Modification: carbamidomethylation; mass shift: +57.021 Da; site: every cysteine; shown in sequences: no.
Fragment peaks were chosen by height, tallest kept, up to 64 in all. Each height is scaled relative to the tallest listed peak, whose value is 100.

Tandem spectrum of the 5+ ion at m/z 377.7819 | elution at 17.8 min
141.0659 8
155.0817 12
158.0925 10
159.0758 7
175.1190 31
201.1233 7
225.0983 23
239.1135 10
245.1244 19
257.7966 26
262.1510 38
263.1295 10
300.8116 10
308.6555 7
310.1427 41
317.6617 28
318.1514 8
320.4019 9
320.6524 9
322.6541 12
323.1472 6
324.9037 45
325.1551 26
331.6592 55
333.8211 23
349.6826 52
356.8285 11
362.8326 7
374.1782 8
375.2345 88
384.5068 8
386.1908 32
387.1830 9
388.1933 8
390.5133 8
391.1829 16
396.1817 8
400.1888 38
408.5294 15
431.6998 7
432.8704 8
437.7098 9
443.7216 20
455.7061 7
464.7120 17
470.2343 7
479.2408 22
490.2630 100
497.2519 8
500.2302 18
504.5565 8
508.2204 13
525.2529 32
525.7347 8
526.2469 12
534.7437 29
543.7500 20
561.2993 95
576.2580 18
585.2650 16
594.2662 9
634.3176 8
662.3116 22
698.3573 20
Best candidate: HSGSRHHEASTHADISR (0.99)
Theoretical neutral mass: 1883.8735 Da | Share of listed intensity explained: 74% | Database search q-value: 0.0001 | Protein match: Filaggrin (FLG, P20930) | Precursor neutral mass: 1883.873 Da
Fragment ions:
- y4, 490.2630
- y5, 561.2993
- y3, 375.2345
- b6++, 331.6592
- y6++, 349.6826
- b8+++, 310.1427
- y2, 262.1510
- b7++, 400.1888
- b5, 525.2529
- y1, 175.1190
- b10-H2O++, 534.7437
- b2, 225.0983
- b9+++, 333.8211
- y9++, 479.2408
- b6, 662.3116
- y8++, 443.7216
- y6, 698.3573
- b10++, 543.7500
- y2-NH3, 245.1244
- b9++, 500.2302
- b8++, 464.7120
- b7-H2O++, 391.1829
- b11-H2O++, 585.2650
- y11+++, 408.5294
- b6-H2O++, 322.6541
- b5++, 263.1295
- y1-NH3, 158.0925
- internal TH, 239.1135
- b11++, 594.2662
- a6, 634.3176
- internal AS-H2O, 141.0659
- prec-H2O^5, 374.1782
- internal SGSR, 388.1933
- b10+++, 362.8326
- y9-H2O++, 470.2343
- b8-H2O++, 455.7061
- internal AS, 159.0758
- internal IS, 201.1233
- b6-NH3++, 323.1472

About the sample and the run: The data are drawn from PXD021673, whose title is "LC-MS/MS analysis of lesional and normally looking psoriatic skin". The sample analysed here came from Homo sapiens. Sample details: material: healthy skin; clinical group: healthy volunteer. Protease: trypsin. Measured on Q Exactive (HCD).